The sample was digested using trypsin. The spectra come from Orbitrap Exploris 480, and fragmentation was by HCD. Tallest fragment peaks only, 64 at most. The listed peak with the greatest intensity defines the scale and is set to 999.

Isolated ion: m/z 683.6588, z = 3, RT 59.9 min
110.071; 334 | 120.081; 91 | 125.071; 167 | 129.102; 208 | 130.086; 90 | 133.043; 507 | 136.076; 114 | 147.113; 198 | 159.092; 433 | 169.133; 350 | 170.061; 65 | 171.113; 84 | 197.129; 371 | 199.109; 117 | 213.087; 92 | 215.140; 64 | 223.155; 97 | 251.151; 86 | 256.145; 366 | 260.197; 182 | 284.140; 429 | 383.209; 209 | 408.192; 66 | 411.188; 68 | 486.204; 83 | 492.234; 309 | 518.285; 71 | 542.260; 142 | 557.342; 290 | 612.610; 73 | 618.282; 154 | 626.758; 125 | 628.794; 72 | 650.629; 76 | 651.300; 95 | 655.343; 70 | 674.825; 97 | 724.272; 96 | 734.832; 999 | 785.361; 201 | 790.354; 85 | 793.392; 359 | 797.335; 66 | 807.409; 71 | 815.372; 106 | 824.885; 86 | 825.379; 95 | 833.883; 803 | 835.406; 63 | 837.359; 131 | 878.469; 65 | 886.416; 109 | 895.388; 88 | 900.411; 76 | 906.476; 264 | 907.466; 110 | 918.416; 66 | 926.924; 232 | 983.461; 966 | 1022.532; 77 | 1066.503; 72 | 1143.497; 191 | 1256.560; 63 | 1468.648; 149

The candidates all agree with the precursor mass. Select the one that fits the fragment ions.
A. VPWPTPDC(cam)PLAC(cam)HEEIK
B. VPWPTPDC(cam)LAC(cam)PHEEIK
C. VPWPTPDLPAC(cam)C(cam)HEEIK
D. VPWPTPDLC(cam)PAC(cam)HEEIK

Candidate D.

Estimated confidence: 98%
Fragment annotation: 110.07 is immonium H, 129.10 is y1-H2O, 130.09 is y1-NH3, 133.04 is immonium C(cam), 147.11 is y1, 159.09 is immonium W, 169.13 is a2, 171.11 is internal PT-CO, 197.13 is b2, 199.11 is internal PT, 213.09 is internal PD, 256.15 is internal PW-CO, 260.20 is y2, 284.14 is internal PW, 383.21 is b3, 408.19 is y6^2, 411.19 is internal PTPD, 486.20 is internal PDLC(cam), 492.23 is y8^2, 518.29 is y4, 618.28 is y15^3, 628.79 is y10^2, 655.34 is y5, 724.27 is internal PAC(cam)HEE, 734.83 is y12^2, 785.36 is y13^2, 793.39 is b7, 815.37 is y6, 824.89 is y14-H2O^2, 825.38 is y14-NH3^2, 833.88 is y14^2, 886.42 is y7, 895.39 is b15^2, 906.48 is b8, 918.42 is y15-NH3^2, 926.92 is y15^2, 983.46 is y8, 1066.50 is b9, 1143.50 is y9, 1468.65 is y12